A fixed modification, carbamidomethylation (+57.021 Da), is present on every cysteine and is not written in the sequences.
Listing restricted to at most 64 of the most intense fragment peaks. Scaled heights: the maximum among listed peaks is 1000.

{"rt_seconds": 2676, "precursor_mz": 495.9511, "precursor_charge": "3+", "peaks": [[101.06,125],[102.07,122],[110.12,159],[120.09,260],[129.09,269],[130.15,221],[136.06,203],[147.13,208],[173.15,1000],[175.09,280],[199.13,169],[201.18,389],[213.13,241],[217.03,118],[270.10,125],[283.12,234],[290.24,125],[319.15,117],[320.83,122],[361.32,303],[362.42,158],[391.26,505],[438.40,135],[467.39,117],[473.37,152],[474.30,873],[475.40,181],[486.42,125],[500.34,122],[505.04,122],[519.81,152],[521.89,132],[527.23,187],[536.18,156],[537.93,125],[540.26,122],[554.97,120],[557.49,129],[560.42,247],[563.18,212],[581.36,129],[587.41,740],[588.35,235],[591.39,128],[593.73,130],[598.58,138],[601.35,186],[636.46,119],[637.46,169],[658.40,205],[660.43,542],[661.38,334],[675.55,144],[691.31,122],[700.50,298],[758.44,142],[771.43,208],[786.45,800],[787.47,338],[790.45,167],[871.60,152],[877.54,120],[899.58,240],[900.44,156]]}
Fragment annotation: 175.09 = y(1); 290.24 = y(2); 361.32 = y(3); 474.30 = y(4); 587.41 = y(5); 700.50 = y(6); 500.34 = b(4); 601.35 = b(5); 658.40 = b(6); 786.45 = b(7); 899.58 = b(8); 320.83 = b(6)-H2O 2+; 475.40 = y(4) isotope; 588.35 = y(5) isotope; 787.47 = b(7) isotope; 900.44 = b(8) isotope
Putative peptide: RLETTGQLLIADR
Posterior probability: 99%
Mods: none
Mass error: +0.3 ppm
Backbone bonds with an ion: 9 of 12
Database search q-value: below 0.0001
Residues whose order the peaks leave open: R1-T4

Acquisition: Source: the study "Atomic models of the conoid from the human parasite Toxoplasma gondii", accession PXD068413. The sample under study is from Toxoplasma gondii. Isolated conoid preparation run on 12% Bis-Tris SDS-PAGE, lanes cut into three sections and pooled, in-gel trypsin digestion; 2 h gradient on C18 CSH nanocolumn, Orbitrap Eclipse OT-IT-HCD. Proteins were proteolysed with trypsin. Acquired on Orbitrap Eclipse. Low-resolution MS/MS; allow 0.5 m/z on fragment masses.